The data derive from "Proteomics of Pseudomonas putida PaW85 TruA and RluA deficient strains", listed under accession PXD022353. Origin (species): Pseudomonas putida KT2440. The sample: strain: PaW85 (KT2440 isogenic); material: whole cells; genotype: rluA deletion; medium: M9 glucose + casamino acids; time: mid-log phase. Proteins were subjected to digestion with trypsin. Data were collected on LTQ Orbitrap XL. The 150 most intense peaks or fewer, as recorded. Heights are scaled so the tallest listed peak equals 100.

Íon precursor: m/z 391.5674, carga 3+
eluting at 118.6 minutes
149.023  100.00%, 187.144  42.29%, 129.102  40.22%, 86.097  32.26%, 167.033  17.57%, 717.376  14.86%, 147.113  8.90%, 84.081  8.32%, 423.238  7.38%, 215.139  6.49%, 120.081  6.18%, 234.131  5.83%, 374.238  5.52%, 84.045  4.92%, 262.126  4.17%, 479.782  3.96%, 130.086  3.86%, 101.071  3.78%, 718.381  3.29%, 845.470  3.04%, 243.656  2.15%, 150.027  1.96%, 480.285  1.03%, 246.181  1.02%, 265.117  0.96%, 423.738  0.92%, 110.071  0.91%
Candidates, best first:
1) TLLKDLDGAVK | confident, 99%
PTMs: none
Theoretical neutral mass: 1171.6812 Da
Error: -0.7 ppm
Bonds covered: 6 of 10
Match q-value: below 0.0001
Residues the ladder does not order: T1-L2, D5-D7, G8-A9
Peaks accounted for: y1 = 147.113, y2 = 246.181, y4 = 374.238, y7 = 717.376, y8 = 845.470, y8²⁺ = 423.238, y9²⁺ = 479.782, b2 = 215.139, y1-H2O = 129.102, y1-NH3 = 130.086, a2 = 187.144, immonium K-NH3 = 84.081, immonium L/I = 86.097, y8²⁺ 13C = 423.738, y9²⁺ 13C = 480.285, y7 13C = 718.381